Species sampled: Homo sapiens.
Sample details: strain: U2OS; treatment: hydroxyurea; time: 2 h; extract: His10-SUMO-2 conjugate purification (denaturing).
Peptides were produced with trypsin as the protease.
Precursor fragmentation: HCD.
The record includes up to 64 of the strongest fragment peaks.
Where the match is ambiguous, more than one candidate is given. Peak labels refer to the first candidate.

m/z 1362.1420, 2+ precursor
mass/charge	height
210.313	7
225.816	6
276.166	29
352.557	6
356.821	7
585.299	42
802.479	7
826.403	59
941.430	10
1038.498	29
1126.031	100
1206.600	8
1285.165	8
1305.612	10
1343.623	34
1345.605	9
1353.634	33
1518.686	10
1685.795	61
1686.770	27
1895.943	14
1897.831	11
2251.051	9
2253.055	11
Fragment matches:
- y_2, 276.166
- y_5, 585.299
- y_8, 826.403
- y_9, 941.430
- b_12, 1038.498
- y_24(2+), 1126.031
- b_14, 1206.600
- y_13, 1343.623
- precursor-NH3(2+), 1353.634
- y_24, 2251.051
Top hit: GGPFNPGSGGPLPASSPASFDGPSPPDTR
Estimated confidence: very likely
Formula: C119H175N33O41
Calculated monoisotopic mass: 2722.2623 Da
Precursor mass error: +2.6 ppm
Matched intensity: 64%
Taxon: Homo sapiens
Order taken from the database: G1-N5, P6-L12, P13-A14, P17-F20, G22-S24, P25-D27, T28-R29